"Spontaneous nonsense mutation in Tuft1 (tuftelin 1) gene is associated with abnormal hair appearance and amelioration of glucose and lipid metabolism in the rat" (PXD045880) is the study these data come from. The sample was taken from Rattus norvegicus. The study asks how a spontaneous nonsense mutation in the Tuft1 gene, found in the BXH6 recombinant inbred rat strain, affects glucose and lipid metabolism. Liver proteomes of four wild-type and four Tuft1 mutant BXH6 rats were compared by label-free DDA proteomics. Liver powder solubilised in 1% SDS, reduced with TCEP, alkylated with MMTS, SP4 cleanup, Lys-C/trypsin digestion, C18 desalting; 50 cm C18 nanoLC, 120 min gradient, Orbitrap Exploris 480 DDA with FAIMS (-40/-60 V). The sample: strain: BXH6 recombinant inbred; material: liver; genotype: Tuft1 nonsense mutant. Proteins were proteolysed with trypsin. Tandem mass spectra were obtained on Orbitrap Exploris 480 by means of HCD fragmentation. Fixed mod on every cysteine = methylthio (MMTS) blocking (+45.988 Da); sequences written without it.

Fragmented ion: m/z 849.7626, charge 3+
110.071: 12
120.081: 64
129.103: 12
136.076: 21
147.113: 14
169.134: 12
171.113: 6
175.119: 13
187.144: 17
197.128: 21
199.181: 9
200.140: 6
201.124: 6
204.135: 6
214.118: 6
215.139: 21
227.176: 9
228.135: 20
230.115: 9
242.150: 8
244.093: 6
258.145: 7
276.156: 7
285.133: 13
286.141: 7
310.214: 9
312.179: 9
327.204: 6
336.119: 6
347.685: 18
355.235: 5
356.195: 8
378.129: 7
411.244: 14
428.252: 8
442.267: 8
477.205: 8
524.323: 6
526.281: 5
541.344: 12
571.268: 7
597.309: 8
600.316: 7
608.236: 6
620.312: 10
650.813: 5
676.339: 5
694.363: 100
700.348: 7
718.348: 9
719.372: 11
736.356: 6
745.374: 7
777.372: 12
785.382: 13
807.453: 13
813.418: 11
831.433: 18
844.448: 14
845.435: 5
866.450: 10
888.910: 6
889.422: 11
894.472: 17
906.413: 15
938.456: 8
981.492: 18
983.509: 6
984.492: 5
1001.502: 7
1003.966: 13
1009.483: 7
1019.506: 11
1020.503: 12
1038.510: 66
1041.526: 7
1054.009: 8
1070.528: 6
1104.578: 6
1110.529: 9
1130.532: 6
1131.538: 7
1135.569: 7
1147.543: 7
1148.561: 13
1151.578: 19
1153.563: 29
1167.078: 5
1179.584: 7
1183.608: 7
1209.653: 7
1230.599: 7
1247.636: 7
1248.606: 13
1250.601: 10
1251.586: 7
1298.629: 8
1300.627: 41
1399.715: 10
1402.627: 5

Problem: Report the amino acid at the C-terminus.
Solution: Arginine, R.

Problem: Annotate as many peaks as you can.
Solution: y1 +R 175.12; y2 +H 312.18; y3 +V 411.24; y4 +D 526.28; y5 +A 597.31; y6 +P 694.36; y6++ 347.69; y7 +L 807.45; y8 +S 894.47; y9 +S 981.49; y11 +DG 1153.56; y12 +F 1300.63; y12++ 650.81; y13 +V 1399.72; y13++ 700.35; y16++ +DDF 888.91; y17++ +V 938.46; y18++ +M 1003.97; y20++ +NV 1110.53; y21++ +L 1167.08; b2 +LT 215.14; b4 +LN 442.27; b5 +V 541.34; b9 1001.50; b10 +F 1148.56; b11 +V 1247.64; y10-H2O 1020.50; y11-H2O 1135.57; b2-H2O 197.13; b3-H2O 310.21; b10-H2O 1130.53; b10-NH3 1131.54; b11-NH3 1230.60; a2 187.14; int(LN-CO) 200.14; int(SL) 201.12; int(NV) 214.12; int(LN) 228.14; int(ADV) 286.14; int(LNV) 327.20; int(DDF) 378.13; int(TLNV) 428.25; imm(H) 110.07; imm(F) 120.08

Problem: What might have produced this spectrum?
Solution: LTLNVMVDDFVFDGSSLPADVHR [0.99]